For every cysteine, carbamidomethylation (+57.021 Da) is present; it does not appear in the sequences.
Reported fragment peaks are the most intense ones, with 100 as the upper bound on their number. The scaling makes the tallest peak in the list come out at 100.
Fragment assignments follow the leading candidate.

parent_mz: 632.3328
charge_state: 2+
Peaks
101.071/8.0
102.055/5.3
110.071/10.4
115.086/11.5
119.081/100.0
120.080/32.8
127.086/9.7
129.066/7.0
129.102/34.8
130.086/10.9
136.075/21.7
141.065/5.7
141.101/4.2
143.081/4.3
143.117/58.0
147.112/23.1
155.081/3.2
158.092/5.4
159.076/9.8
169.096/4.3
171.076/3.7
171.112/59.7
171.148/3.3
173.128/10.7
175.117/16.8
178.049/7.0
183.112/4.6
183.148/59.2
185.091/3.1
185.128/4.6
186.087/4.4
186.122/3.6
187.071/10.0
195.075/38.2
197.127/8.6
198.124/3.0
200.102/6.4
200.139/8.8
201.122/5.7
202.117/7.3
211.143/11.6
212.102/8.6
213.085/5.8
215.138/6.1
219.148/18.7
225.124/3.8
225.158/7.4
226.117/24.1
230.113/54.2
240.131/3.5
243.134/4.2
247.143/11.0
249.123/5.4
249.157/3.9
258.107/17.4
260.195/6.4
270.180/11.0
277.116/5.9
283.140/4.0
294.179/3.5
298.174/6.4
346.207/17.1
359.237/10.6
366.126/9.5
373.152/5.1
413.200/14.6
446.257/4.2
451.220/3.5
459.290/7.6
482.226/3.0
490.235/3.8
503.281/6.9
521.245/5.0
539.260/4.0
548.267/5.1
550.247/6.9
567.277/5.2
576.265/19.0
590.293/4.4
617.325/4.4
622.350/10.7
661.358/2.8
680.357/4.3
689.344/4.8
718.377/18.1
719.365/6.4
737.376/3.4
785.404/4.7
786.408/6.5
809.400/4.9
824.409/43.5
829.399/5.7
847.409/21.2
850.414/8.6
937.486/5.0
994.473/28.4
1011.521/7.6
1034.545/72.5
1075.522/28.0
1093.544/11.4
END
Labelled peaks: [(101.07, "imm. Q"), (129.10, "y1-H2O"), (130.09, "y1-NH3"), (136.08, "imm. Y"), (147.11, "y1"), (202.12, "a2"), (212.10, "b2-H2O"), (213.09, "b2-NH3"), (230.11, "b2"), (298.17, "int(PIS)"), (346.21, "y3"), (366.13, "int(SDY)"), (413.20, "int(PISD)"), (459.29, "y4"), (576.27, "int(PISDY)"), (622.35, "y5"), (689.34, "int(PISDYI)"), (719.37, "y6-H2O"), (737.38, "y6"), (824.41, "y7"), (937.49, "y8"), (1034.55, "y9")]
Top candidate: TQPISDYIAQK (99%)
Calculated mass: 1262.6507 Da
Precursor error: +0.3 ppm
Backbone bonds with an ion: 8 of 10
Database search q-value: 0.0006

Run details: Digested with trypsin. Which instrument? Q Exactive. Charge deconvolution was applied to those fragments whose charge was readable.